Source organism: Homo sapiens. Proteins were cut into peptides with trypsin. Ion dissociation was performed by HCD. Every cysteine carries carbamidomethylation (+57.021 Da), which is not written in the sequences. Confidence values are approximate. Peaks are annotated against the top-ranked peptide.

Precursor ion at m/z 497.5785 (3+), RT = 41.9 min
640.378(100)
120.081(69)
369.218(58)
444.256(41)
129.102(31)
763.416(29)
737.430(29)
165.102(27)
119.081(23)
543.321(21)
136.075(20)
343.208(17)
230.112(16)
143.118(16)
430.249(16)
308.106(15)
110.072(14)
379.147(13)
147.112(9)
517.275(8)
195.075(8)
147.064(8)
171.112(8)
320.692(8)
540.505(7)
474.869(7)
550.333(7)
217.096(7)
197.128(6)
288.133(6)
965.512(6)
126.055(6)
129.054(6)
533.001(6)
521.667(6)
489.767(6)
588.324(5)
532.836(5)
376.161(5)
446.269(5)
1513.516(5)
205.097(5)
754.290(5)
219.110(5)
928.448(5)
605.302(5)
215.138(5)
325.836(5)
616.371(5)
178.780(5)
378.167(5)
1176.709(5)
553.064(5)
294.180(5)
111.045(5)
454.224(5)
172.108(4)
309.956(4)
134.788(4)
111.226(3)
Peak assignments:
- Imm-F, 120.08
- y3²⁺, 172.11
- PV internal, 197.13
- FG internal, 205.10
- PPV internal, 294.18
- b2, 308.11
- y6²⁺, 320.69
- y3, 343.21
- y7²⁺, 369.22
- FGGN internal, 376.16
- b3, 379.15
- y4, 444.26
- y5, 543.32
- y6, 640.38
- y7, 737.43
- b7, 754.29
- y10, 965.51
Match: FCAFGGNPPVTGPR(+14.02)
Match probability: 99%
Calculated monoisotopic mass: 1489.7136 Da; Bond coverage: 8 of 13; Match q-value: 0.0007; Protein match: DNA-directed RNA polymerase I subunit RPA34 (POLR1G, O15446); Location: 149-162; Species: Homo sapiens